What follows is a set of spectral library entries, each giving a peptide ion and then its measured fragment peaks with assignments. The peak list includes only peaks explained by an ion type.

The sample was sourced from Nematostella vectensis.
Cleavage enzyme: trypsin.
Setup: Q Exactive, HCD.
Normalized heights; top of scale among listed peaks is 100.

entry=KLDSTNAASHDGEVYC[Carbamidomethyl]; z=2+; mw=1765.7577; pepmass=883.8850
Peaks
(133.043 8.8) (imm C(cam));(136.076 20.2) (imm Y);(179.049 79.6) (y1);(224.176 3.7) (b2-H2O);(225.098 4.1) (internal SH);(242.186 9.0) (b2);
(253.094 5.2) (internal HD);(286.139 3.3) (internal GEV);(302.099 3.8) (internal DGE);(339.201 3.3) (b3-H2O);(342.112 81.5) (y2);(357.213 13.4) (b3);
(411.162 3.5) (internal ASHD);(439.157 3.9) (internal HDGE);(441.180 4.0) (y3);(570.768 15.2) (b11++);(599.277 16.7) (b12++);(654.798 3.4) (b13-H2O++);
(655.290 14.0) (b13-NH3++);(659.336 3.9) (b6);(663.799 100.0) (b13++);(704.333 4.0) (b14-H2O++);(704.823 11.6) (b14-NH3++);(713.333 44.3) (b14++);
(730.380 3.4) (b7);(794.863 10.2) (b15++);(801.406 11.2) (b8);(874.878 3.6) (parent-H2O++);(879.331 3.9) (y7);(888.440 5.6) (b9);
(966.364 5.5) (y8);(1025.495 5.1) (b10);(1108.450 3.2) (y10);(1140.536 10.4) (b11);(1323.524 3.0) (y12);(1326.589 16.9) (b13);
(1425.658 18.5) (b14);(1525.597 4.8) (y14)
Estimated confidence: near certain

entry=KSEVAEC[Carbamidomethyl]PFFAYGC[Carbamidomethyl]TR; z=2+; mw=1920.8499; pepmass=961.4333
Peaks
(136.075 10.4) (imm Y);(171.114 7.0) (internal VA);(175.119 10.8) (y1);(199.106 6.2) (b2-NH3);(345.176 11.0) (b3);(444.243 8.9) (b4);
(493.224 10.0) (y4);(644.320 13.6) (b6);(656.292 26.8) (y5);(727.317 13.8) (y6);(804.360 8.5) (b7);(874.394 11.7) (y7);
(1118.512 100.0) (y9);(1278.545 56.1) (y10);(1407.585 38.8) (y11);(1478.617 52.9) (y12);(1577.676 13.7) (y13)
Estimated confidence: near certain